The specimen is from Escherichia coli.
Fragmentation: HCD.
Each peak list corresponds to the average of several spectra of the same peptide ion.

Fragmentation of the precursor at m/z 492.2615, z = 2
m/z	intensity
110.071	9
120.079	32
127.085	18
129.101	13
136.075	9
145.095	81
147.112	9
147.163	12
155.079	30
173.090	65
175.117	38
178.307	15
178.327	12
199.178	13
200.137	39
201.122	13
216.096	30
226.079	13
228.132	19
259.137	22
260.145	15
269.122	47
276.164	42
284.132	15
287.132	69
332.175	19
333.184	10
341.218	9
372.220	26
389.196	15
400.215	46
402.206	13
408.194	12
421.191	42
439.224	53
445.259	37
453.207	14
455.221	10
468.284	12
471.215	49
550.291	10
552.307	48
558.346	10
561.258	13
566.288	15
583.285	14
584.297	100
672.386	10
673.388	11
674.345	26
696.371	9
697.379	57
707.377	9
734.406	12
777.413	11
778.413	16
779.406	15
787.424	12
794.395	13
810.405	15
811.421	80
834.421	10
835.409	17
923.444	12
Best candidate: ATNLL[Dioxidation]YTR
Assignment confidence: 0.99
Modified residues: dioxidation on L5
Calculated mass: 982.5084 Da
Matched intensity: 55%
Bonds covered: 6 of 7
Organism: Escherichia coli
Residues the ladder does not order: A1-T2
Fragment annotation: 175.12 = y1; 276.16 = y2; 439.22 = y3; 584.30 = y4; 697.38 = y5; 811.42 = y6; 173.09 = b2; 287.13 = b3; 400.22 = b4; 566.29 = y4-18; 794.40 = y6-17; 155.08 = b2-18; 269.12 = b3-18; 145.10 = a2; 259.14 = a3; 372.22 = a4; 200.14 = int. NL-28; 216.10 = int. TN; 228.13 = int. NL; 136.08 = imm Y